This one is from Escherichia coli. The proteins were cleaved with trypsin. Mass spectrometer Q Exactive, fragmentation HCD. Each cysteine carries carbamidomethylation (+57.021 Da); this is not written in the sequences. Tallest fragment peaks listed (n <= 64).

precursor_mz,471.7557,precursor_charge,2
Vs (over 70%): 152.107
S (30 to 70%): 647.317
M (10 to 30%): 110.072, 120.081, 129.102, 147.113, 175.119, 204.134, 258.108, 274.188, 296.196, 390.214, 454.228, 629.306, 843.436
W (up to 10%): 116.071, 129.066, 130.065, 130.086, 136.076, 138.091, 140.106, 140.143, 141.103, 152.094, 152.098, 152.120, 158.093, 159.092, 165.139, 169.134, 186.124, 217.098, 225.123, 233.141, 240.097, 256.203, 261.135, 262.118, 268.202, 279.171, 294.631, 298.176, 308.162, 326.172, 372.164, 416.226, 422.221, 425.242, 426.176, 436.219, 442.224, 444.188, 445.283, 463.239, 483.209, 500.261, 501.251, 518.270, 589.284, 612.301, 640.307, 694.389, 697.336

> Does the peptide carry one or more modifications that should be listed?
Reportable modification: yes; crotonylation on K2.

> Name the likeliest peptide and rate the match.
VK[Crotonyl]EQWGK, 99%

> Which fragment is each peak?
- 647.317: y5
- 843.436: y6
- 390.214: y3
- 129.102: y1-H2O
- 296.196: b2
- 204.134: y2
- 147.113: y1
- 629.306: y5-H2O
- 454.228: int K[Crotonyl]EQ
- 130.086: y1-NH3
- 159.092: immonium W
- 518.270: y4
- 422.221: y6++
- 425.242: b3
- 279.171: b2-NH3
- 500.261: y4-H2O
- 186.124: y2-H2O
- 640.307: int K[Crotonyl]EQW
- 444.188: int EQW
- 426.176: int EQW-H2O
- 268.202: a2
- 372.164: int QWG
- 436.219: int K[Crotonyl]EQ-H2O
- 463.239: precursor-NH3++

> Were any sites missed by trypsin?
None were missed.

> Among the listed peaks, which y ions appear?
y1, y2, y3, y4, y5 and y6.